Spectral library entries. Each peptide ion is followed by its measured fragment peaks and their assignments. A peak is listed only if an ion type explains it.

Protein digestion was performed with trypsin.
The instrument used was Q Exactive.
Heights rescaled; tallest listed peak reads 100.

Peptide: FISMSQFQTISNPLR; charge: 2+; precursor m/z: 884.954
233.164 <13> a2,
330.183 <4> b3-H2O,
348.192 <10> b3,
385.257 <9> y3,
499.305 <12> y4,
586.331 <48> y5,
800.464 <29> y7,
928.530 <35> y8,
1075.597 <100> y9
Estimated probability: 0.99

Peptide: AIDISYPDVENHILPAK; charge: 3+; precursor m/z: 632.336
157.133 <5> a2,
185.128 <2> b2,
201.123 <3> y2-NH3,
229.117 <2> internal-ID,
298.138 <3> internal-DIS-H2O,
300.155 <6> b3,
315.202 <9> y3,
316.150 <3> internal-DIS,
428.286 <4> y4,
510.793 <1> y9++,
608.324 <2> y11-NH3++,
616.834 <31> y11++,
692.301 <8> internal-PDVENH,
698.365 <5> y12++,
921.513 <7> y8,
1020.583 <9> y9,
1135.605 <4> y10,
1232.662 <100> y11
Estimated probability: 0.99

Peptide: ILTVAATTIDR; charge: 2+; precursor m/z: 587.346
86.097 <6> imm L/I,
143.118 <4> internal-VA-CO,
171.113 <1> internal-VA,
173.128 <3> internal-TV-CO,
175.119 <3> y1,
183.113 <1> internal-TV-H2O,
199.181 <9> a2,
201.124 <2> internal-TV,
227.176 <6> b2,
310.212 <4> b3-H2O,
605.327 <8> y5,
676.361 <29> y6,
747.396 <100> y7,
846.459 <13> y8,
947.508 <89> y9
Estimated probability: 0.99

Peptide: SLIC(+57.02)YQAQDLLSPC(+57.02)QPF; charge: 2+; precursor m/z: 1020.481
166.086 <4> y1,
201.123 <3> b2,
258.091 <16> internal-PC(+57.02),
263.139 <55> y2,
289.096 <11> internal-C(+57.02)Q,
292.130 <2> internal-YQ,
296.107 <3> internal-C(+57.02)Y-CO,
314.206 <3> b3,
324.101 <3> internal-C(+57.02)Y,
345.122 <5> internal-SPC(+57.02),
373.186 <19> y3-H2O,
386.149 <76> internal-PC(+57.02)Q,
391.199 <6> y3,
443.187 <3> internal-QAQD,
452.160 <24> internal-C(+57.02)YQ,
456.227 <4> b4-H2O,
473.180 <47> internal-SPC(+57.02)Q,
474.241 <5> b4,
523.198 <13> internal-C(+57.02)YQA,
534.203 <4> y4-NH3,
551.232 <8> y4,
619.286 <8> b5-H2O,
631.257 <19> y5-NH3,
637.302 <6> b5,
648.281 <100> y5,
735.314 <60> y6,
765.360 <18> b6,
818.383 <16> b7-H2O,
836.396 <22> b7,
947.424 <15> b8-NH3,
1061.478 <45> b9-H2O,
1079.483 <72> b9
Estimated probability: 0.99

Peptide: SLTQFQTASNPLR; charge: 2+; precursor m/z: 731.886
173.129 <2> a2,
201.124 <3> b2,
230.114 <3> internal-TQ,
385.257 <2> y3,
412.221 <2> b4-H2O,
586.329 <9> y5,
657.370 <7> y6,
758.415 <45> y7,
886.471 <61> y8,
1033.536 <100> y9
Estimated probability: 0.99